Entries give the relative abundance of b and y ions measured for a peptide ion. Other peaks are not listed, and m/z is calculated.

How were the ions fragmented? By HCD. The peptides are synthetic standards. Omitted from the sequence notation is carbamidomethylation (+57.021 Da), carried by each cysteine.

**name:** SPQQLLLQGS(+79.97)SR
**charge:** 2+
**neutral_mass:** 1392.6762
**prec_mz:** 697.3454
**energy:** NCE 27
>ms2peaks
175.119, 230 "y_1"
185.092, 300 "b_2"
313.151, 230 "b_3"
441.209, 750 "b_4"
486.171, 560 "y_4"
554.293, 860 "b_5"
614.229, 130 "y_5"
653.829, 380 "y_11++"
667.377, 650 "b_6"
727.313, 880 "y_6"
780.461, 300 "b_7"
840.398, 1000 "y_7"
908.520, 230 "b_8"
953.482, 600 "y_8"
965.541, 140 "b_9"
1081.540, 170 "y_9"
1209.599, 90 "y_10"

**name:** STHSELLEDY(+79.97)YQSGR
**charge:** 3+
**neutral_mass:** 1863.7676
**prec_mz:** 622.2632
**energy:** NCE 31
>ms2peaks
175.119, 170 "y_1"
189.087, 40 "b_2"
232.140, 130 "y_2"
319.172, 330 "y_3"
413.178, 70 "b_4"
427.166, 250 "y_6++"
447.231, 470 "y_4"
542.221, 310 "b_5"
610.294, 1000 "y_5"
655.305, 740 "b_6"
768.389, 340 "b_7"
853.324, 310 "y_6"
897.431, 140 "b_8"
968.351, 400 "y_7"
1012.458, 210 "b_9"
1097.394, 140 "y_8"

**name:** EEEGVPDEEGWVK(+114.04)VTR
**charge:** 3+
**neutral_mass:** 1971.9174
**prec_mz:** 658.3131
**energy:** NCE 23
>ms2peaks
259.092, 30 "b_2"
358.724, 10 "y_5++"
375.235, 10 "y_3"
544.225, 30 "b_5"
609.317, 10 "y_9++"
617.373, 30 "y_4"
666.831, 10 "y_10++"
715.357, 1000 "y_11++"
764.891, 20 "y_12++"
793.402, 60 "y_13++"
857.923, 60 "y_14++"
959.542, 20 "y_7"

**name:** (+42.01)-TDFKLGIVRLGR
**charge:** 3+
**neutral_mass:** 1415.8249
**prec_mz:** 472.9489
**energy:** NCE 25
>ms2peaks
175.119, 29 "y_1"
259.092, 29 "b_2"
300.701, 29 "y_5++"
345.224, 29 "y_3"
357.243, 29 "y_6++"
385.753, 514 "y_7++"
406.161, 57 "b_3"
442.295, 1000 "y_8++"
506.343, 757 "y_9++"
579.877, 314 "y_10++"
637.391, 471 "y_11++"
647.340, 14 "b_5"

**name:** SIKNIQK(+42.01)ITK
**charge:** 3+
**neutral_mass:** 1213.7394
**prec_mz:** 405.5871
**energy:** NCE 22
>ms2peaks
147.113, 40 "y_1"
201.123, 90 "b_2"
248.160, 80 "y_2"
266.179, 10 "y_4++"
329.218, 10 "b_3"
330.208, 20 "y_5++"
342.706, 30 "b_6++"
361.245, 80 "y_3"
386.750, 20 "y_6++"
427.758, 50 "b_7++"
443.261, 50 "b_4"
507.819, 1000 "y_8++"
531.350, 250 "y_4"
534.824, 20 "b_9++"
556.345, 60 "b_5"
564.361, 90 "y_9++"
659.409, 60 "y_5"
684.404, 10 "b_6"
772.493, 20 "y_6"
854.509, 10 "b_7"
886.536, 40 "y_7"

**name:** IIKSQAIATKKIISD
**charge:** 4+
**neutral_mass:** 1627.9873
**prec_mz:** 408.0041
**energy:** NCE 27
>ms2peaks
134.045, 488 "y_1"
221.077, 329 "y_2"
227.175, 73 "b_2"
321.203, 37 "b_6++"
334.161, 24 "y_3"
402.745, 61 "y_7++"
438.263, 195 "y_8++"
468.280, 451 "y_13+++"
494.806, 110 "y_9++"
505.975, 1000 "y_14+++"
527.835, 49 "b_10++"
530.324, 195 "y_10++"
570.361, 24 "b_5"
575.340, 98 "y_5"
591.882, 134 "b_11++"
594.353, 49 "y_11++"
637.869, 744 "y_12++"
641.398, 146 "b_6"
648.424, 98 "b_12++"
701.917, 354 "y_13++"
703.435, 49 "y_6"
804.483, 61 "y_7"
875.520, 110 "y_8"
988.604, 37 "y_9"
1054.662, 24 "b_10"

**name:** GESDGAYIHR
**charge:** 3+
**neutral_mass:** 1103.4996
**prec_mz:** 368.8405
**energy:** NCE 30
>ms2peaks
156.593, 40 "y_2++"
175.119, 520 "y_1"
187.071, 400 "b_2"
213.135, 50 "y_3++"
274.103, 10 "b_3"
294.666, 250 "y_4++"
312.178, 790 "y_2"
330.185, 90 "y_5++"
358.696, 300 "y_6++"
416.209, 120 "y_7++"
425.262, 800 "y_3"
459.725, 60 "y_8++"
588.325, 1000 "y_4"
659.362, 220 "y_5"
716.384, 660 "y_6"
831.411, 130 "y_7"

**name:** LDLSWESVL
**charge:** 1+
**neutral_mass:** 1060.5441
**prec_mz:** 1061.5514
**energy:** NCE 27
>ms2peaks
229.118, 265 "b_2"
231.170, 103 "y_2"
318.202, 147 "y_3"
342.202, 382 "b_3"
429.234, 912 "b_4"
447.245, 177 "y_4"
615.314, 1000 "b_5"
633.324, 397 "y_5"
744.356, 985 "b_6"
831.388, 662 "b_7"
833.440, 74 "y_7"
930.457, 544 "b_8"

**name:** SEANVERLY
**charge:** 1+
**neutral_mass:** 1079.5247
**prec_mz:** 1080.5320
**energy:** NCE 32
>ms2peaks
217.082, 150 "b_2"
288.119, 110 "b_3"
295.165, 50 "y_2"
402.162, 380 "b_4"
451.266, 470 "y_3"
501.230, 270 "b_5"
580.309, 90 "y_4"
630.273, 60 "b_6"
679.377, 90 "y_5"
786.374, 700 "b_7"
793.420, 70 "y_6"
864.457, 1000 "y_7"
899.458, 240 "b_8"

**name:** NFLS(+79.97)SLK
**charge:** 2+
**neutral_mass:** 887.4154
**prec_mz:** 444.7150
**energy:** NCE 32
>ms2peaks
147.113, 1000 "y_1"
260.197, 800 "y_2"
262.119, 110 "b_2"
314.159, 30 "y_5++"
347.229, 20 "y_3"
375.203, 60 "b_3"
514.227, 160 "y_4"
627.311, 210 "y_5"
774.380, 40 "y_6"